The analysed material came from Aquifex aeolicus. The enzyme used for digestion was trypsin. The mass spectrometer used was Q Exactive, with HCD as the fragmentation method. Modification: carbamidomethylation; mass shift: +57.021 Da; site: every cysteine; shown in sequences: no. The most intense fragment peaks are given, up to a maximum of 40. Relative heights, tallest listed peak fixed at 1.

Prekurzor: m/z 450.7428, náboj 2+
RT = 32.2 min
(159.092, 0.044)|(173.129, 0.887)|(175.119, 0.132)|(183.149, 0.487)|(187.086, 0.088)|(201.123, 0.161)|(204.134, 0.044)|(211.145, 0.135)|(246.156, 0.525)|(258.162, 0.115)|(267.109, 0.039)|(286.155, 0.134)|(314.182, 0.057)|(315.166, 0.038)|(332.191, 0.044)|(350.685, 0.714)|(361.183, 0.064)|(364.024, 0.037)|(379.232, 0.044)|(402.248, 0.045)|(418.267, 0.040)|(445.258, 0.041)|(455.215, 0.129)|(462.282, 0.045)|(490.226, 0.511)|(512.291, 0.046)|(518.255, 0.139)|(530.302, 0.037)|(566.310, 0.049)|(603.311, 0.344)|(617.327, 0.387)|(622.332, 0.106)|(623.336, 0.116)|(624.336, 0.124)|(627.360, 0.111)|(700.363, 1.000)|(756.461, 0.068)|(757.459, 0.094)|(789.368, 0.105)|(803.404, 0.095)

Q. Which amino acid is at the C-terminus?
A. Residue: arginine (R).

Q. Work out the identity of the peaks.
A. 173.129 = a2+, 175.119 = y1+, 183.149 = internal PI-CO, 201.123 = b2+, 211.145 = internal PI, 246.156 = y2+, 350.685 = y6++, 361.183 = y3+, 455.215 = internal PIED, 490.226 = y4+, 603.311 = y5+, 700.363 = y6+

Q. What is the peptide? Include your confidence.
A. {"TVPIEDAR": 0.99}
Probable co-eluting peptide: VWVGEQGK, charge 2, m/z 451.74; its peaks: 204.134 = y2+, 286.155 = b2+, 332.191 = y3+, 518.255 = y5+, 617.327 = y6+, 803.404 = y7+